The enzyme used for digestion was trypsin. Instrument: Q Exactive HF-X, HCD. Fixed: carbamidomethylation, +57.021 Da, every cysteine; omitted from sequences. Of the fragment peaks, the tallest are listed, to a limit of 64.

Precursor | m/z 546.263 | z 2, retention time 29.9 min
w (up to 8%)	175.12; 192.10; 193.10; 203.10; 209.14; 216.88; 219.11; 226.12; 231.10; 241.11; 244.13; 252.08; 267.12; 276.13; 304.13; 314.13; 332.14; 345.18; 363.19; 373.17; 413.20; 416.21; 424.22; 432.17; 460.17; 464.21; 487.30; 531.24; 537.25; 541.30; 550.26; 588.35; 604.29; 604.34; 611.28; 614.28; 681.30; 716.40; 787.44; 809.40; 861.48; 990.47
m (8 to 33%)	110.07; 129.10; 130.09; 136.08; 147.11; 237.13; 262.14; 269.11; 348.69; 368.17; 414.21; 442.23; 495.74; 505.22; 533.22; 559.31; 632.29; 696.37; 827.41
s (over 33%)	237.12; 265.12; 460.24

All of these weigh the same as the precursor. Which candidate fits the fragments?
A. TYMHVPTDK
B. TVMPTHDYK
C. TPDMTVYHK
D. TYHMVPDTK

A: TYMHVPTDK. Matched b and y ion counts: 15 for A, 3 for B, 4 for C and 12 for D.

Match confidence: 99%
Ion assignments: imm H = 110.07 | y1-H2O = 129.10 | y1-NH3 = 130.09 | imm Y = 136.08 | y1 = 147.11 | internal HV-CO = 209.14 | a2 = 237.12 | internal HV = 237.13 | internal MH-CO = 241.11 | y2-H2O = 244.13 | y2 = 262.14 | b2 = 265.12 | b4^2+ = 267.12 | internal MH = 269.11 | internal PTD = 314.13 | y3-H2O = 345.18 | y6^2+ = 348.69 | y3 = 363.19 | internal MHV = 368.17 | internal VPTD = 413.20 | y7^2+ = 414.21 | internal YMH = 432.17 | y4-H2O = 442.23 | y4 = 460.24 | b8-H2O^2+ = 464.21 | y8^2+ = 495.74 | a4 = 505.22 | internal YMHV = 531.24 | b4 = 533.22 | precursor-H2O^2+ = 537.25 | y5-H2O = 541.30 | y5 = 559.31 | a5 = 604.29 | b5-H2O = 614.28 | b5 = 632.29 | y6 = 696.37 | y7-H2O = 809.40 | y7 = 827.41 | y8 = 990.47